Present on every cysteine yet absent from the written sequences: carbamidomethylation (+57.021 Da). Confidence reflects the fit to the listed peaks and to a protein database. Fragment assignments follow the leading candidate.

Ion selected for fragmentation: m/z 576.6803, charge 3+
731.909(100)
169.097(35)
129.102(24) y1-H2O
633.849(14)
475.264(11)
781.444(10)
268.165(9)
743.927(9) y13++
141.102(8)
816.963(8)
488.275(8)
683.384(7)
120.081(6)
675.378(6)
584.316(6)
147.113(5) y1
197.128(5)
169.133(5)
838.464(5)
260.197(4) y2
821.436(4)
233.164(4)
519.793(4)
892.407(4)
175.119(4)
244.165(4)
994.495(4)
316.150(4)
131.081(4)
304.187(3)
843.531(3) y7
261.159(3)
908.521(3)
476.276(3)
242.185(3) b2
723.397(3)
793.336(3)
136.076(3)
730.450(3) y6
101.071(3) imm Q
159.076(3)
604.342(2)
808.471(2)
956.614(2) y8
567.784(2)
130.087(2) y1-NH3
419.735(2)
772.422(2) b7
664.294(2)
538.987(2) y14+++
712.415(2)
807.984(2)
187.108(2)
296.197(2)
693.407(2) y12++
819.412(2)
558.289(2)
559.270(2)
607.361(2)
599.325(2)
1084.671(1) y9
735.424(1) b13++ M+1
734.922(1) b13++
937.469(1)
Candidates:
#1 LKTDSVQILNKVELK | 90%
Molecular formula: C77H138N20O24
Monoisotopic mass: 1727.0193 Da
Intensity explained: 17%
Cleavages seen: 9 of 14
Neutral mass: 1727.019 Da

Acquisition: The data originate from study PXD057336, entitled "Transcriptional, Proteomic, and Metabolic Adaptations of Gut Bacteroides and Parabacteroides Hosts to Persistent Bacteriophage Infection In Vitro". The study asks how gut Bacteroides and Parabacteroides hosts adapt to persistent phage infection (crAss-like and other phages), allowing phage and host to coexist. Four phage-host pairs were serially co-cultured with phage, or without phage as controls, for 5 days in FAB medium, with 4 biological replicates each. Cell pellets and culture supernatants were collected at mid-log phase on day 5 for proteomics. The proteins had been digested by trypsin. Spectra were recorded on Orbitrap Exploris 480 using HCD fragmentation.